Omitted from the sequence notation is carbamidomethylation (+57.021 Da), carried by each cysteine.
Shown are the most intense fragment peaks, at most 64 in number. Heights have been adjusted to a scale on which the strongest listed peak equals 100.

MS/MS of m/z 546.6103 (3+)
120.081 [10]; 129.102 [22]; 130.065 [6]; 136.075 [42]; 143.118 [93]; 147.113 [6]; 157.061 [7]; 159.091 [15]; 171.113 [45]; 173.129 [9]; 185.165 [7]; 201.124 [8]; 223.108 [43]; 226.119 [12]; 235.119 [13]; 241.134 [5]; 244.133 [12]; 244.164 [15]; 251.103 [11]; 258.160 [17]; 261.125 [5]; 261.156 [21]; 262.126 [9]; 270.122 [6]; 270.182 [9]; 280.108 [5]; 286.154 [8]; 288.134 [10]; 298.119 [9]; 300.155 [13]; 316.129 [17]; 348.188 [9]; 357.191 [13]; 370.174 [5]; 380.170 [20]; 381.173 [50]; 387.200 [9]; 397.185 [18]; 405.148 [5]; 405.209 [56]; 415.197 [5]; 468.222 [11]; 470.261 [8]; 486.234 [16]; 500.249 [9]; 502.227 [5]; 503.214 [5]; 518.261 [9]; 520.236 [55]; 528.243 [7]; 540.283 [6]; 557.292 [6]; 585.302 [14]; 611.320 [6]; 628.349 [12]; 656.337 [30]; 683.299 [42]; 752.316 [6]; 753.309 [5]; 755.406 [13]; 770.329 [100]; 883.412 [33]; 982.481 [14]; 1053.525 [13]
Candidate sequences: {"GLEWVAVISYDGSNK": "confident"}
Calculated monoisotopic mass: 1636.8097 Da
Precursor mass error: -0.4 ppm
Share of listed intensity explained: 79%
Bond coverage: 13 of 14
Precursor neutral mass: 1636.809 Da
Order not fixed by the main ion series: G1-L2
Labelled peaks:
120.081 [10] <?>; 129.102 [22] <y1-H2O>; 130.065 [6] <?>; 136.075 [42] <imm(Y)>; 143.118 [93] <a2>; 147.113 [6] <y1>; 157.061 [7] <?>; 159.091 [15] <imm(W)>; 171.113 [45] <b2>; 173.129 [9] <internal IS-CO>; 185.165 [7] <?>; 201.124 [8] <internal IS>; 223.108 [43] <internal SY-CO>; 226.119 [12] <?>; 235.119 [13] <?>; 241.134 [5] <?>; 244.133 [12] <?>; 244.164 [15] <?>; 251.103 [11] <internal SY>; 258.160 [17] <internal WV-CO>; 261.125 [5] <?>; 261.156 [21] <y2>; 262.126 [9] <?>; 270.122 [6] <?>; 270.182 [9] <internal VAV>; 280.108 [5] <?>; 286.154 [8] <internal WV>; 288.134 [10] <internal EW-CO>; 298.119 [9] <internal EW-H2O>; 300.155 [13] <b3>; 316.129 [17] <internal EW>; 348.188 [9] <y3>; 357.191 [13] <internal WVA>; 370.174 [5] <?>; 380.170 [20] <?>; 381.173 [50] <?>; 387.200 [9] <y4-H2O>; 397.185 [18] <internal EWV-H2O>; 405.148 [5] <?>; 405.209 [56] <y4>; 415.197 [5] <internal EWV>; 468.222 [11] <b4-H2O>; 470.261 [8] <?>; 486.234 [16] <b4>; 500.249 [9] <?>; 502.227 [5] <y5-H2O>; 503.214 [5] <y5-NH3>; 518.261 [9] <y10-H2O^2>; 520.236 [55] <y5>; 528.243 [7] <?>; 540.283 [6] <?>; 557.292 [6] <?>; 585.302 [14] <b5>; 611.320 [6] <?>; 628.349 [12] <a6>; 656.337 [30] <b6>; 683.299 [42] <y6>; 752.316 [6] <y7-H2O>; 753.309 [5] <y7-NH3>; 755.406 [13] <b7>; 770.329 [100] <y7>; 883.412 [33] <y8>; 982.481 [14] <y9>; 1053.525 [13] <y10>

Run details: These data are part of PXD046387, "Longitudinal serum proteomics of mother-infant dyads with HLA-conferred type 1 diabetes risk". Sample species: Homo sapiens. Sample details: material: cord blood serum; clinical group: HLA-conferred type 1 diabetes risk; time: birth. Digest: trypsin. Instrument: Q Exactive HF; fragmentation: HCD.